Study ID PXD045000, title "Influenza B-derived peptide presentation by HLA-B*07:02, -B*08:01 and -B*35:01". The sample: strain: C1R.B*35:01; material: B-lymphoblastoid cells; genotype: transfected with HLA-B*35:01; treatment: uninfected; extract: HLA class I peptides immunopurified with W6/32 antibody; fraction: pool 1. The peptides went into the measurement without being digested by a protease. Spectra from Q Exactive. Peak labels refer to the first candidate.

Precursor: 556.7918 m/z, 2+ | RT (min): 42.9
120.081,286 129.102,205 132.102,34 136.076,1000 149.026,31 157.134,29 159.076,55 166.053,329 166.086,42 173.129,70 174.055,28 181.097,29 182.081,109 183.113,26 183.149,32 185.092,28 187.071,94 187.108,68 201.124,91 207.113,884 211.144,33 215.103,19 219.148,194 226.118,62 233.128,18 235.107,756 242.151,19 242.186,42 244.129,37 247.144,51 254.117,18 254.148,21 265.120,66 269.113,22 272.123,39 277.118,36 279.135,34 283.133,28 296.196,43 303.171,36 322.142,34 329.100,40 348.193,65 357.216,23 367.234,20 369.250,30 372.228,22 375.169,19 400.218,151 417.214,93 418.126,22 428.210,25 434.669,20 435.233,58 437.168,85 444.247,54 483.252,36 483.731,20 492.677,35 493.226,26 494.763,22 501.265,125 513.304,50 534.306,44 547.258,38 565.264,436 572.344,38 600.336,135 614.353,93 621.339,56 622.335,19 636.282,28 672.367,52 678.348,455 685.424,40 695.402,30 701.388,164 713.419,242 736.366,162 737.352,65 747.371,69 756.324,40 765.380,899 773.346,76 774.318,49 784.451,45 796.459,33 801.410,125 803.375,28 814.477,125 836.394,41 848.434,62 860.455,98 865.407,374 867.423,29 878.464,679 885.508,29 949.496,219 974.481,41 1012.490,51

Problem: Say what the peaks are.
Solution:
136.076,Imm-Y
166.053,y_1
201.124,y_2-CH4SO
207.113,a_2
235.107,b_2
242.186,int IK
244.129,int KD
265.120,y_2
272.123,int DGV
283.133,y_5++
322.142,y_3
348.193,b_3
400.218,int KDGV
417.214,b_4-H2O
437.168,y_4
444.247,int SIKD
501.265,y_5-CH4SO
547.258,y_5-H2O
565.264,y_5
614.353,y_6-CH4SO
678.348,y_6
747.371,y_7-H2O
765.380,y_7
860.455,y_8-H2O
878.464,y_8
885.508,y_9-CH4SO
949.496,y_9

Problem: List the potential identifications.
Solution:
  YALSIKDGVM[Oxidation] | high, 99%
Probably co-isolated: VFEDSVRIM[Oxidation], charge 2, m/z 556.28; its peaks: b_2 247.144, y_2 279.135, y_4 534.306, y_5 621.339, y_6 736.366, y_7 865.407